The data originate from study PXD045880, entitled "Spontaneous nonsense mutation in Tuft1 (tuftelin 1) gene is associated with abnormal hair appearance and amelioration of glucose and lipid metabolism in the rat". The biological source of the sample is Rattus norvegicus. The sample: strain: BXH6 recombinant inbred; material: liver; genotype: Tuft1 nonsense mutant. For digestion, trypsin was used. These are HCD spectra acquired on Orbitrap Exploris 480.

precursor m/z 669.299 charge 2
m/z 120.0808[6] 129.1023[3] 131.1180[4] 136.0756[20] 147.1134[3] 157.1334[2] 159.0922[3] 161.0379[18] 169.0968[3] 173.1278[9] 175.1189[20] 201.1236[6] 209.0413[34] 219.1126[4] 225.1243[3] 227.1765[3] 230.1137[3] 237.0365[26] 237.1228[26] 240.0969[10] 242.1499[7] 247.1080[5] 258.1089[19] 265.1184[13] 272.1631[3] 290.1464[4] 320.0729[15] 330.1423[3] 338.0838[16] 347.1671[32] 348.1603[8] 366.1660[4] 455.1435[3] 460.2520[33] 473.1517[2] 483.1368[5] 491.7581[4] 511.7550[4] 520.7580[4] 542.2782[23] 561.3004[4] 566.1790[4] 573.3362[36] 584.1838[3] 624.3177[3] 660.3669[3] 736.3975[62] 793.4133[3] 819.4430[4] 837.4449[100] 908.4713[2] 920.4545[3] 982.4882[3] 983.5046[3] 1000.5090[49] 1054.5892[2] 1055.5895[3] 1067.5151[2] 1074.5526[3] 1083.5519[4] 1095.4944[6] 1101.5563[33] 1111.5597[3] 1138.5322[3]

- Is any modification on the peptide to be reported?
  Yes. Modification entry: methylthio (MMTS) blocking on C2.

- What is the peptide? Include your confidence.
  SC(mmts)TYTYLLGDR (0.99)

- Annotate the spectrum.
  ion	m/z
Imm-Y	136.0756
y1	175.1189
a2	209.0413
int LL	227.1765
b2	237.0365
int TY-CO	237.1228
int TY-H2O	247.1080
int TY	265.1184
y2	290.1464
b3-H2O	320.0729
y3-NH3	330.1423
b3	338.0838
y3	347.1671
int TYT	366.1660
y4	460.2520
b4-H2O	483.1368
y8-H2O^2	491.7581
y9-H2O^2	542.2782
y5	573.3362
b5-H2O	584.1838
y6	736.3975
y7-H2O	819.4430
y7	837.4449
y8	1000.5090
y9-H2O	1083.5519
y9	1101.5563

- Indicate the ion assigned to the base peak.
  m/z 837.4449 corresponds to y7, i.e. the last 7 residues (TYLLGDR), charge 1+.

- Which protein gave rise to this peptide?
  Persulfide dioxygenase ETHE1, mitochondrial (Ethe1, A6J903), residues 33 to 43.

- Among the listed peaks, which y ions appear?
  y1, y2, y3, y4, y5, y6, y7, y8 and y9.